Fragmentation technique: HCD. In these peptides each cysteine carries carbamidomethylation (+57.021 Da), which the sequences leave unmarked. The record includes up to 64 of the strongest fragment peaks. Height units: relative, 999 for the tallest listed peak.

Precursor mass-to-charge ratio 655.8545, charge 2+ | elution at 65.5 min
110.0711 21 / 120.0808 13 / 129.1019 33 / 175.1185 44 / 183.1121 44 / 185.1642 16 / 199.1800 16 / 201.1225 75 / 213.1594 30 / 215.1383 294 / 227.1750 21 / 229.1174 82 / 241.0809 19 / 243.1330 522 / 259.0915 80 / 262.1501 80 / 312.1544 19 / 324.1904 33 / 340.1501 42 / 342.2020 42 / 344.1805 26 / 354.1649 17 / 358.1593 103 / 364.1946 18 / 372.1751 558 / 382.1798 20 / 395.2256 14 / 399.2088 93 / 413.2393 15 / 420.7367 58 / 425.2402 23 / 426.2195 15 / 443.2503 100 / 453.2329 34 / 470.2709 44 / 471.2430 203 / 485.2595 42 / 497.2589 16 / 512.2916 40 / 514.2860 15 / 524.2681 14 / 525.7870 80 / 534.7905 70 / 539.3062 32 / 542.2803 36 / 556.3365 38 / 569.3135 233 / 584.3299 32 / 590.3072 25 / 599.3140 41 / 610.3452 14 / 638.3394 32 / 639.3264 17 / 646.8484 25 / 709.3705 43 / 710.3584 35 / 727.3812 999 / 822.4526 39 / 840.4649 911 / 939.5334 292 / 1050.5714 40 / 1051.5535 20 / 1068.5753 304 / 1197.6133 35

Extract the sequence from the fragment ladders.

The precursor is at m/z 655.8545, its charge is 2+, and its neutral mass is 1309.694 Da.

y series, C-terminal residue first, counted from water plus a proton (19.018):
y1 175.1185: +156.1007 = R
y2 262.1501: +87.0316 = S
y3 399.2088: +137.0587 = H
y4 512.2916: +113.0828 = L/I
y5 569.3135: +57.0219 = G
y7 727.3812: +158.0677 = a gap that could be A + S, or G + T
y8 840.4649: +113.0837 = L/I
y9 939.5334: +99.0685 = V
y10 1068.5753: +129.0419 = E
y11 1197.6133: +129.0380 = E
Between the last y ion and the whole peptide (MH+): 113.09 = L/I

b ladder from the N-terminus, baseline proton = 1.007:
b2 243.1330: +242.1257 = a gap that could be E + L/I, or K + N
b3 372.1751: +129.0421 = E
b4 471.2430: +99.0679 = V
b5 584.3299: +113.0869 = L/I

The steps fix LEEVL(158.0677 Da)GLHSR, where a mass stands for residues that they leave open. Each L may be isoleucine.

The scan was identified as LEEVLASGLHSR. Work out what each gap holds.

158.0677 Da is AS, whose residues add up to 158.069.
Calculated mass 1309.699 Da; observed 1309.694 Da.

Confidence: 99%
Fragment ions:
* 727.3812 = y(7)
* 840.4649 = y(8)
* 372.1751 = b(3)
* 243.1330 = b(2)
* 1068.5753 = y(10)
* 215.1383 = a(2)
* 939.5334 = y(9)
* 569.3135 = y(5)
* 471.2430 = b(4)
* 358.1593 = int. EEV
* 443.2503 = a(4)
* 399.2088 = y(3)
* 229.1174 = int. EV
* 259.0915 = int. EE
* 262.1501 = y(2)
* 525.7870 = y(10)-H2O(2+)
* 201.1225 = int. EV-CO
* 534.7905 = y(10)(2+)
* 420.7367 = y(8)(2+)
* 470.2709 = y(9)(2+)
* 175.1185 = y(1)
* 709.3705 = y(7)-H2O
* 340.1501 = int. EEV-H2O
* 342.2020 = int. EVL
* 599.3140 = y(11)(2+)
* 512.2916 = y(4)
* 1050.5714 = y(10)-H2O
* 822.4526 = y(8)-H2O
* 710.3584 = y(7)-NH3
* 1197.6133 = y(11)
* 453.2329 = b(4)-H2O
* 324.1904 = int. EVL-H2O
* 638.3394 = y(6)-H2O
* 584.3299 = b(5)
* 213.1594 = int. VL
* 344.1805 = a(3)
* 646.8484 = precursor-H2O(2+)
* 590.3072 = y(11)-H2O(2+)
* 110.0711 = H immonium
* 1051.5535 = y(10)-NH3
* 382.1798 = y(3)-NH3
* 241.0809 = int. EE-H2O
* 364.1946 = y(7)(2+)
* 354.1649 = b(3)-H2O
* 185.1642 = int. VL-CO
* 413.2393 = int. EVLA